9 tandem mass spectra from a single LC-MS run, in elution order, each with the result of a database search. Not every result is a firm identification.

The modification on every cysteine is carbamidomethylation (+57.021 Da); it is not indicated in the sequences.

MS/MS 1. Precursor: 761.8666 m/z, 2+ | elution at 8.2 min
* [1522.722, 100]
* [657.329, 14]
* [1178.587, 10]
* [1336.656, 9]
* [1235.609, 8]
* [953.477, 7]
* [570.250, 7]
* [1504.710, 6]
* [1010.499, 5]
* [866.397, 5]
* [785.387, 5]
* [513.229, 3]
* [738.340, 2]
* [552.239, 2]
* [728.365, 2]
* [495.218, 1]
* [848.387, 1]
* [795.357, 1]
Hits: unidentified

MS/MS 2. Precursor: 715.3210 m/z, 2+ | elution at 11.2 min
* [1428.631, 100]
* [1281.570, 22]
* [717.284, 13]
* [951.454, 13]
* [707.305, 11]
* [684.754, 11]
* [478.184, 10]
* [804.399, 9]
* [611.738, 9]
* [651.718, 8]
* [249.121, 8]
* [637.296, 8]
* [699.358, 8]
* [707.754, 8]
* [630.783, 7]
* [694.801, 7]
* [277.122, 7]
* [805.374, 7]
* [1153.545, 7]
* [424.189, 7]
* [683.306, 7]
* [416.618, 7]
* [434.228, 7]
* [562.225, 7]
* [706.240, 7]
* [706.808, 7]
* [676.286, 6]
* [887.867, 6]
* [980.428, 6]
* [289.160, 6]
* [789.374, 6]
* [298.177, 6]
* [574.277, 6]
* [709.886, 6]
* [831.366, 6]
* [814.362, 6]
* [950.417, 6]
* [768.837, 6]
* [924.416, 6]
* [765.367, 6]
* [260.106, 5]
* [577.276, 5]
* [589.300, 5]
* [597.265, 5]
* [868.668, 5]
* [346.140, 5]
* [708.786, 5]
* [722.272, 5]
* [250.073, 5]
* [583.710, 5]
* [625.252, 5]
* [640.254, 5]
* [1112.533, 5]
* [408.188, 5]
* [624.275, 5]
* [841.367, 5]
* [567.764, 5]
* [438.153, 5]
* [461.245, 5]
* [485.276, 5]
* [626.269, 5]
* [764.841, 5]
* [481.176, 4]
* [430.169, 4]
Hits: {"(ac)-MVCFAGQYAANR": "35%", "anything else": "65%"}
Labelled peaks: [(289.160, "y2"), (562.225, "b4-H2O"), (577.276, "y5-NH3"), (706.808, "prec-NH3++"), (707.305, "prec-NH3++ M+1")]

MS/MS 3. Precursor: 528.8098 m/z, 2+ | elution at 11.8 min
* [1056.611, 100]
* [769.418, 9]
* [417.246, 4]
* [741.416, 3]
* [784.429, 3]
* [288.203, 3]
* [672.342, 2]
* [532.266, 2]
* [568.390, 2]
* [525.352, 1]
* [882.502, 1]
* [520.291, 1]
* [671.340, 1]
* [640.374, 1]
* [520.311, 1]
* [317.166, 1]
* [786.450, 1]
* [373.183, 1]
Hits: {"AALIRDEIR": "95%"}
Mods: none; Explained intensity: 92%; Stretches of unproven order: A1-R5
Labelled peaks: [(288.203, "y2"), (417.246, "y3"), (520.291, "prec-NH3++"), (525.352, "b5"), (532.266, "y4"), (640.374, "b6"), (671.340, "y5-NH3"), (769.418, "b7"), (784.429, "y6-NH3"), (882.502, "b8"), (1056.611, "prec")]

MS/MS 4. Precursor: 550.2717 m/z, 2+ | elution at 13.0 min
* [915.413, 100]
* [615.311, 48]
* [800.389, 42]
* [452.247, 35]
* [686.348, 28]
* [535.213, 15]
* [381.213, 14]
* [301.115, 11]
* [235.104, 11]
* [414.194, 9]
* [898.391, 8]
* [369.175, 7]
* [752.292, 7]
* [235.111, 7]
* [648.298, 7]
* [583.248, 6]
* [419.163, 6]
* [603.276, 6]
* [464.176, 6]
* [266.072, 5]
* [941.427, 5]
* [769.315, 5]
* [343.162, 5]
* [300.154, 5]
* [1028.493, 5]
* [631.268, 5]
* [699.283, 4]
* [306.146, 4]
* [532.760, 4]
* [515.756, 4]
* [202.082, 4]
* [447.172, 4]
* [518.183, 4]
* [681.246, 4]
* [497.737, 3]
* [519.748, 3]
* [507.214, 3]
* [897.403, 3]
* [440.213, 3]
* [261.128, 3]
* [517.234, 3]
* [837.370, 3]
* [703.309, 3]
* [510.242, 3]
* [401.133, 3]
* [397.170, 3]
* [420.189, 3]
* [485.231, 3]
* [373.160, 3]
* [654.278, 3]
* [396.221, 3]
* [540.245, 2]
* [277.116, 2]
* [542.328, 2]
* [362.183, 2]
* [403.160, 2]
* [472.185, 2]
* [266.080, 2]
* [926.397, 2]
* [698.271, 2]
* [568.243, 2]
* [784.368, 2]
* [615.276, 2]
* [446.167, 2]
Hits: no peptide assigned

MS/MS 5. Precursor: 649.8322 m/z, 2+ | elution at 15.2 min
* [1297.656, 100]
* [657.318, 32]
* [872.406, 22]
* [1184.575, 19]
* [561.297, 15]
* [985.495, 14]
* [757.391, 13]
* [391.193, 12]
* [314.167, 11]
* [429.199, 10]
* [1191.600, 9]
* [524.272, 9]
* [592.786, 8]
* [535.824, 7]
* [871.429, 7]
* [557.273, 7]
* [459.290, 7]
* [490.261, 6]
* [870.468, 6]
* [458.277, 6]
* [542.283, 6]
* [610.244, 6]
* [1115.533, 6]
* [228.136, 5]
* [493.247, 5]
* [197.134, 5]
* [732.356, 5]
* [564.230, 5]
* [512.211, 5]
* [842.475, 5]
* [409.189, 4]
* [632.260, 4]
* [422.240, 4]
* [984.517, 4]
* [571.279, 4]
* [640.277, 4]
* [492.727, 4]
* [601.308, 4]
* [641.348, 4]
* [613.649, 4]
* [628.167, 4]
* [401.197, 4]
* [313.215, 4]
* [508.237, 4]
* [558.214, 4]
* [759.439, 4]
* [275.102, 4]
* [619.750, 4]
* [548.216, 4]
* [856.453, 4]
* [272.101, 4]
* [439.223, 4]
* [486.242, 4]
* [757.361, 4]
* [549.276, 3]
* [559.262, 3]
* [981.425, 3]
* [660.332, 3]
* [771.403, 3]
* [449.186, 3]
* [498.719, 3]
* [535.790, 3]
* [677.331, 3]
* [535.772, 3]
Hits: none found

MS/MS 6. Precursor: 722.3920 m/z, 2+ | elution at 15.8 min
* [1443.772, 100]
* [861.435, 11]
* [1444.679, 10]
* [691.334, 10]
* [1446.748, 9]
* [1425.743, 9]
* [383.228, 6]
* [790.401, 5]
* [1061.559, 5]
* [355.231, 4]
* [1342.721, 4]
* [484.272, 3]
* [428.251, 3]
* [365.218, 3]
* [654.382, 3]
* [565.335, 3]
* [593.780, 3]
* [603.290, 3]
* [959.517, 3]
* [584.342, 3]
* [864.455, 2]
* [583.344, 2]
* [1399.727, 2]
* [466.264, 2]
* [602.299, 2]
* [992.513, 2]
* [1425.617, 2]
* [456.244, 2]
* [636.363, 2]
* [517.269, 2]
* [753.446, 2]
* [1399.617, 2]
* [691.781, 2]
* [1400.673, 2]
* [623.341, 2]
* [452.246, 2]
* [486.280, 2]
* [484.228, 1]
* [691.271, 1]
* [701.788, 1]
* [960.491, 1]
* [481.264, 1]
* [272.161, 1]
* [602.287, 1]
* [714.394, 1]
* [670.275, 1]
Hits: unknown

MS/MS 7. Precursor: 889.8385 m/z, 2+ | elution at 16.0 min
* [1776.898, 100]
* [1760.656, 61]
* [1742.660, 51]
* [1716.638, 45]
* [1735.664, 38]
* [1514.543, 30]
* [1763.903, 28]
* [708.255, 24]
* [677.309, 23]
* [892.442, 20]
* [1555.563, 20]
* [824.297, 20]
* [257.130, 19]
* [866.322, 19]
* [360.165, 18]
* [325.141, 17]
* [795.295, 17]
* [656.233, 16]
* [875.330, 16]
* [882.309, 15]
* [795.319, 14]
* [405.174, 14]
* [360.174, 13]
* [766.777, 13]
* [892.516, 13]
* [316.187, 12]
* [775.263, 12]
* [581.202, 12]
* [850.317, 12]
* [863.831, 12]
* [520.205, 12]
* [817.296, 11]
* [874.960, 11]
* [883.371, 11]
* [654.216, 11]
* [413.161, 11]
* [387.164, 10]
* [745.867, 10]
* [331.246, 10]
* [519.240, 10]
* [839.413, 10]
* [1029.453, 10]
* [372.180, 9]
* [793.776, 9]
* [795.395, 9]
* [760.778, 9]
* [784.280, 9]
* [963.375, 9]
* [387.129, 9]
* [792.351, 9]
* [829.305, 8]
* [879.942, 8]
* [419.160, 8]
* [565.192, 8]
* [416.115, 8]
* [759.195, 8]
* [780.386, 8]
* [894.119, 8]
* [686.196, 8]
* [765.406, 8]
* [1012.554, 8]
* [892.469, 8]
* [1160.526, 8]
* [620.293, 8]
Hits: not identified

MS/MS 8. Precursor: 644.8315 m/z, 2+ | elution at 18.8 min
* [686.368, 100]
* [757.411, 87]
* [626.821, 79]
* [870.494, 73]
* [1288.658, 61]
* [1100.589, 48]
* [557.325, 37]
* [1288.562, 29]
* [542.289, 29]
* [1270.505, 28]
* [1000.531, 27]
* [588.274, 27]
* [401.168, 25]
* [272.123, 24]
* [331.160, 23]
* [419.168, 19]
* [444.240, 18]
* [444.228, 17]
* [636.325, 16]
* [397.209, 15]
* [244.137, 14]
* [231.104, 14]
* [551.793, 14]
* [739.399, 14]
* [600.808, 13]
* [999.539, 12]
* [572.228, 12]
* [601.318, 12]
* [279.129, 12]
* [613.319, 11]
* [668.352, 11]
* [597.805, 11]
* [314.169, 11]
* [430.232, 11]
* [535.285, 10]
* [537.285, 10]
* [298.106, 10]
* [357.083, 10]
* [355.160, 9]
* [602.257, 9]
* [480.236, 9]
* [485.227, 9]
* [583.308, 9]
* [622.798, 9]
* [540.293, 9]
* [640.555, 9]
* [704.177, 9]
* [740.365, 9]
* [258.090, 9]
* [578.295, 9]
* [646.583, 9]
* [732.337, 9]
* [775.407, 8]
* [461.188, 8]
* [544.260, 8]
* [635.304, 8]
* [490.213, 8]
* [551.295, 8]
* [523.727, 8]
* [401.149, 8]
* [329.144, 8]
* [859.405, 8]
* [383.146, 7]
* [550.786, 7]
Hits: no peptide assigned

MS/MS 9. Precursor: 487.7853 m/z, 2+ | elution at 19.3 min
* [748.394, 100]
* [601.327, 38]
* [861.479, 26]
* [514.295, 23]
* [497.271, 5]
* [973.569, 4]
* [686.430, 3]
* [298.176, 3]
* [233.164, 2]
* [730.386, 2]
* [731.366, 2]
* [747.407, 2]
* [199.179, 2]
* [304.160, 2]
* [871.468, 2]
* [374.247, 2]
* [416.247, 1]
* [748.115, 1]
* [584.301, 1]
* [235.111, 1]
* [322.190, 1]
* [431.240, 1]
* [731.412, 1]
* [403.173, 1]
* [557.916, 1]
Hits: {"ILFSPLER": "98%"}
Mods: none; Explained intensity: 90%; Stretches of unproven order: P5-L6, E7-R8
Labelled peaks: [(199.179, "a2"), (298.176, "int SPL"), (304.160, "y2"), (431.240, "y7++"), (497.271, "y4-NH3"), (514.295, "y4"), (584.301, "y5-NH3"), (601.327, "y5"), (730.386, "y6-H2O"), (731.366, "y6-NH3"), (748.394, "y6"), (861.479, "y7")]

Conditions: The specimen is from Akkermansia muciniphila ATCC BAA-835. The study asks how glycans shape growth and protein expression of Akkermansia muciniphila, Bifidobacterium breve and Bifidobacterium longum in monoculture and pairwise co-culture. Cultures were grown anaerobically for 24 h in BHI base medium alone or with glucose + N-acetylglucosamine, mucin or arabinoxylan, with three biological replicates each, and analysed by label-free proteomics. Digestion of the proteins employed trypsin. Run on timsTOF Pro.